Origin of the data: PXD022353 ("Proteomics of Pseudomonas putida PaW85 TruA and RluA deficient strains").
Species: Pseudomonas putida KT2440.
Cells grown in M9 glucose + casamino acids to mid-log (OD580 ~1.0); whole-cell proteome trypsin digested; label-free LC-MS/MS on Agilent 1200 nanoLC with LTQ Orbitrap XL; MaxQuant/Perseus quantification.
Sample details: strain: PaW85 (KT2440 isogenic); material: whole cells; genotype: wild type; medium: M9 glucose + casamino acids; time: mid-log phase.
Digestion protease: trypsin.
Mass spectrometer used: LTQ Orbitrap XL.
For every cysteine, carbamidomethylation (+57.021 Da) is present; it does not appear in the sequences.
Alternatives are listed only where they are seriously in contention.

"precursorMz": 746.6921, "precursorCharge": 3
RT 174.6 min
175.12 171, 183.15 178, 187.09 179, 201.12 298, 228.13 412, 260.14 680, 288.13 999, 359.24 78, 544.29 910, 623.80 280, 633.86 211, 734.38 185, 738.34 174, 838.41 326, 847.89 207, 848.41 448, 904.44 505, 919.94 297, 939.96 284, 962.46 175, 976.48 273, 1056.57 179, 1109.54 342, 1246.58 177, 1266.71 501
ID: GSNTALDAVYHFNNPYDAIR, 0.90
Mods: none
Formula: C99H144N28O32
Theoretical neutral mass: 2237.0501 Da
Precursor error: +1.9 ppm
Share of listed intensity explained: 28%
Cleavages seen: 9 of 19
From protein: Outer membrane porin F (oprF, Q88L46)
Neutral mass: 2237.054 Da
Order not shown by the fragments: G1-T4, D7-Y10, P15-D17, A18-I19
Fragment ions: y(1) 175.12; y(3) 359.24; y(10)^2 623.80; y(6) 734.38; y(14)^2 847.89; y(15)^2 904.44; y(16)^2 939.96; y(8) 962.46; y(9) 1109.54; y(10) 1246.58